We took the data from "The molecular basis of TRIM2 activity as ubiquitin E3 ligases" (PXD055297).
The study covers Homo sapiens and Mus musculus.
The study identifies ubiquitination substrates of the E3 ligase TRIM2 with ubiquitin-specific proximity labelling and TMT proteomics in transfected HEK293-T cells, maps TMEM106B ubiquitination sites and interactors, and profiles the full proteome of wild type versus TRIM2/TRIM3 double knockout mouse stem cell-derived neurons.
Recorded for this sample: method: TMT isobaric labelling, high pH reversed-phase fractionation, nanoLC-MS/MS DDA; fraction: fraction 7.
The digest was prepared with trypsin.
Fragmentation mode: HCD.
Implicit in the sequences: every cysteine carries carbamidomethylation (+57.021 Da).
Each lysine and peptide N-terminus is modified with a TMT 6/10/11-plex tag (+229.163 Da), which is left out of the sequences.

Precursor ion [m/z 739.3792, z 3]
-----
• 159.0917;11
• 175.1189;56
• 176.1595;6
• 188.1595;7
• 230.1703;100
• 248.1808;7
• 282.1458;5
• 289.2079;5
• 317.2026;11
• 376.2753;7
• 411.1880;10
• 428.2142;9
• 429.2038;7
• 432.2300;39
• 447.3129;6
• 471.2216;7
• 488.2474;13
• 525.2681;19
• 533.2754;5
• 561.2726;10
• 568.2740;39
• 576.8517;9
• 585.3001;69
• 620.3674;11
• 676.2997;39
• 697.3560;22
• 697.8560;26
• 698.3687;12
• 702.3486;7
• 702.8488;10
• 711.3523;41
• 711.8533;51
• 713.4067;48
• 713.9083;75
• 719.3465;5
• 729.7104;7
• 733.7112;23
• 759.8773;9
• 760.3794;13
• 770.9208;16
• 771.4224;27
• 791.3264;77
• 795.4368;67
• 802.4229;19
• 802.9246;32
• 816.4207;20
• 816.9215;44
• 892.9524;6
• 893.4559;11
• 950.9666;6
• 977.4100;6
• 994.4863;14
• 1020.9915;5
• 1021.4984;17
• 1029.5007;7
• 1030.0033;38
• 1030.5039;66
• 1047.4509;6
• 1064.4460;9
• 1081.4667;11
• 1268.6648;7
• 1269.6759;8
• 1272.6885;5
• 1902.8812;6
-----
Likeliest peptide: SDEDDWSKPLPPSER [99%]
Mods: only the fixed ones
Formula: C91[13C]8H152N22[15N]2O33
Monoisotopic mass: 2215.1163 Da
Error: -0.2 ppm
Intensity explained: 69%
Backbone bonds with an ion: 12 of 14
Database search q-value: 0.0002
Annotated peaks: 230.1703 [intact tag] | 791.3264 [b(5)] | 713.9083 [y(10)++ isotope] | 585.3001 [y(5)] | 795.4368 [y(7)] | 175.1189 [y(1)] | 711.8533 [b(8)++ isotope] | 713.4067 [y(10)++] | 711.3523 [b(8)++] | 676.2997 [b(4)] | 568.2740 [y(5)-NH3] | 432.2300 [b(2)] | 771.4224 [y(11)++ isotope] | 733.7112 [prec-NH3+++] | 816.4207 [b(10)++] | 770.9208 [y(11)++] | 488.2474 [y(4)] | 760.3794 [b(9)++ isotope] | 317.2026 [b(1)] | 620.3674 [y(9)++] | 159.0917 [imm. W] | 893.4559 [y(13)++ isotope] | 702.8488 [b(8)-H2O++ isotope] | 411.1880 [internal PPSE] | 561.2726 [b(3)] | 759.8773 [b(9)++] | 576.8517 [y(8)++] | 1064.4460 [b(7)] | 471.2216 [y(4)-NH3] | 702.3486 [b(8)-H2O++] | 977.4100 [b(6)] | 892.9524 [y(13)++] | 289.2079 [a(1)] | 282.1458 [internal PPS] | 533.2754 [a(3)]